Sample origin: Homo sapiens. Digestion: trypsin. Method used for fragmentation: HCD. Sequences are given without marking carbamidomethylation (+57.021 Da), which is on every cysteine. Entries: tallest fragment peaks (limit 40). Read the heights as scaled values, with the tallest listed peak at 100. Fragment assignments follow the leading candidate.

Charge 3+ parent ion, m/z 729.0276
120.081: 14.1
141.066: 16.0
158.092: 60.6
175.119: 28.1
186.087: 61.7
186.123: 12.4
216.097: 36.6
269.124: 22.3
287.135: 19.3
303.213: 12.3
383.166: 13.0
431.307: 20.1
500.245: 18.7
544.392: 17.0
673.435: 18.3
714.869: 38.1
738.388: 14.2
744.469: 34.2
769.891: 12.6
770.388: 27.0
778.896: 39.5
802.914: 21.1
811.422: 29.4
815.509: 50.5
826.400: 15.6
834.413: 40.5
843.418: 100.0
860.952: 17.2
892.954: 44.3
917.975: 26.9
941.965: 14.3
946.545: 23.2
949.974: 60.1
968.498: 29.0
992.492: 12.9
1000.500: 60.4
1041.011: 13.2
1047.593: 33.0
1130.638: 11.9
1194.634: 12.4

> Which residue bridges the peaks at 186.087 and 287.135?
Gap of 101.048 observed, consistent with residue mass 101.048 for threonine (T).

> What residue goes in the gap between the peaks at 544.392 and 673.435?
Gap 129.043: glutamate (E), residue mass 129.043.

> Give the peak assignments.
175.119 is y1 +R | 303.213 is y2 +K | 431.307 is y3 +K | 544.392 is y4 +I | 673.435 is y5 +E | 744.469 is y6 +A | 815.509 is y7 +A | 946.545 is y8 +M | 1047.593 is y9 +T | 1194.634 is y10 +M(ox) | 714.869 is y12^2+ +SF | 778.896 is y13^2+ +Q | 843.418 is y14^2+ +E | 892.954 is y15^2+ +V | 949.974 is y16^2+ +N | 1000.500 is y17^2+ +T | 186.087 is b2 +NA | 287.135 is b3 +T | 500.245 is b5 +NV | 1130.638 is y10-64 | 769.891 is y13-18^2+ | 770.388 is y13-17^2+ | 811.422 is y14-64^2+ | 834.413 is y14-18^2+ | 860.952 is y15-64^2+ | 917.975 is y16-64^2+ | 968.498 is y17-64^2+ | 269.124 is b3-18 | 383.166 is b4-18 | 158.092 is a2 | 216.097 is internal-TN | 120.081 is immonium F

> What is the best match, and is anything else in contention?
NATNVEQSFM(ox)TMAAEIKKR (secure)

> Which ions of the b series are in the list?
b2, b3 and b5.

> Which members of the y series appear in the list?
y1, y2, y3, y4, y5, y6, y7, y8, y9, y10, y12, y13, y14, y15, y16 and y17.

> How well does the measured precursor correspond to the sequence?
Theoretical m/z = 729.0295, thus error = -2.6 ppm.